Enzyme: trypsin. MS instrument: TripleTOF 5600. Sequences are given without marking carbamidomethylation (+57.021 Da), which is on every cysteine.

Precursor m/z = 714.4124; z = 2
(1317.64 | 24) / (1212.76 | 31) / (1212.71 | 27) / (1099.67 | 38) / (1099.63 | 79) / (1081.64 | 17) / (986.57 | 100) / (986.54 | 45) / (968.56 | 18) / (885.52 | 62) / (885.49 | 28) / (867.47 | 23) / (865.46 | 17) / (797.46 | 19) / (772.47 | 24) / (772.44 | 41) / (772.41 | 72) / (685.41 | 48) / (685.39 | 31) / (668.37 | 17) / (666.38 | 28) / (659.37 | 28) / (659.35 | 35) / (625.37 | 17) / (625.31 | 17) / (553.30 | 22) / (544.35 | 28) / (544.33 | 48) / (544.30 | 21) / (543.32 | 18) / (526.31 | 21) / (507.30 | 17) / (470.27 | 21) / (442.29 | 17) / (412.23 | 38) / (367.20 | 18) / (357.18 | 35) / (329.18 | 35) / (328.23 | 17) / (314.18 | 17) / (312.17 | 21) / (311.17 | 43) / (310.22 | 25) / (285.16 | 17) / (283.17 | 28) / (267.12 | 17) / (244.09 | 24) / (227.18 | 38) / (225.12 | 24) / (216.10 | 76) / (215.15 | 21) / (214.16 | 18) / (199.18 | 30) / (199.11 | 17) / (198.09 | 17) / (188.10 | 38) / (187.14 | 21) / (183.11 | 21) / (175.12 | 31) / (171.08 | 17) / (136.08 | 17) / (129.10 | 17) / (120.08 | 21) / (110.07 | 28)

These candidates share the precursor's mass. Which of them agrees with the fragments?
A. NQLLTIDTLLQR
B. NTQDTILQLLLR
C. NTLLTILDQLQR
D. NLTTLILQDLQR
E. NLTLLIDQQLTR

C.

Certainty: very strong
Marked peaks: y1 +R at 175.12, y4 +QLQ at 544.33, y5 +D at 659.35, y6 +L at 772.44, y7 +I at 885.52, y8 +T at 986.57, y9 +L at 1099.63, y10 +L at 1212.71, b2 +NT at 216.10, b3 +L at 329.18, b5 +LT at 543.32, y4-H2O at 526.31, y8-H2O at 968.56, y9-H2O at 1081.64, b2-H2O at 198.09, b3-H2O at 311.17, b8-NH3 at 867.47, a2 at 188.10, int(TLL-H2O) at 310.22, int(TLL) at 328.23, int(LDQ) at 357.18